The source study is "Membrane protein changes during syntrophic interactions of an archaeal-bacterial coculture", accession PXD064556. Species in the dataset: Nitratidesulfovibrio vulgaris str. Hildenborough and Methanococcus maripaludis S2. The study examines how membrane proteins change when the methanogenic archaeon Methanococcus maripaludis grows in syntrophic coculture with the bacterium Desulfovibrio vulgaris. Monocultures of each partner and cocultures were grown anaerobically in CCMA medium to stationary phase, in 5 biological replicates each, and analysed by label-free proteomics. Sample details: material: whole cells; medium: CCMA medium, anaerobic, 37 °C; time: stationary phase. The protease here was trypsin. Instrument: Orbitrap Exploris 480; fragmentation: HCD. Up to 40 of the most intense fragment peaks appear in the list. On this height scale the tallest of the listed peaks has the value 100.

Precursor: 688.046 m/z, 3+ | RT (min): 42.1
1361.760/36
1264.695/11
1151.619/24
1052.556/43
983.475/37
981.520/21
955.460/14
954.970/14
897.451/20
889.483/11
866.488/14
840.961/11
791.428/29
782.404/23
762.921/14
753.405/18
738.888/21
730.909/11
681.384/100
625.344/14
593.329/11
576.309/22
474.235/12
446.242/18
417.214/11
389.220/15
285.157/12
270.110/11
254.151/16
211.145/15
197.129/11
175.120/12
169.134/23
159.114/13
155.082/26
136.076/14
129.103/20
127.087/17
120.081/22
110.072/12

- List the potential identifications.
  GGIGPVGYPLVADIQHELAR
Match confidence: confident

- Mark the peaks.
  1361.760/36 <y12>
1264.695/11 <n/a>
1151.619/24 <y10>
1052.556/43 <y9>
983.475/37 <n/a>
981.520/21 <y8>
955.460/14 <n/a>
954.970/14 <n/a>
897.451/20 <n/a>
889.483/11 <y16^2>
866.488/14 <y7>
840.961/11 <y15^2>
791.428/29 <y14^2>
782.404/23 <n/a>
762.921/14 <y13^2>
753.405/18 <y6>
738.888/21 <n/a>
730.909/11 <n/a>
681.384/100 <y12^2>
625.344/14 <y5>
593.329/11 <n/a>
576.309/22 <y10^2>
474.235/12 <n/a>
446.242/18 <n/a>
417.214/11 <internal PVGY>
389.220/15 <n/a>
285.157/12 <b4>
270.110/11 <n/a>
254.151/16 <internal GPV>
211.145/15 <internal PL>
197.129/11 <internal PV>
175.120/12 <y1>
169.134/23 <internal PV-28>
159.114/13 <n/a>
155.082/26 <internal GP>
136.076/14 <imm. Y>
129.103/20 <n/a>
127.087/17 <internal GP-28>
120.081/22 <n/a>
110.072/12 <imm. H>

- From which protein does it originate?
  Thioredoxin peroxidase (DVU_2247, Q729V1, Nitratidesulfovibrio vulgaris), residues 98 to 117.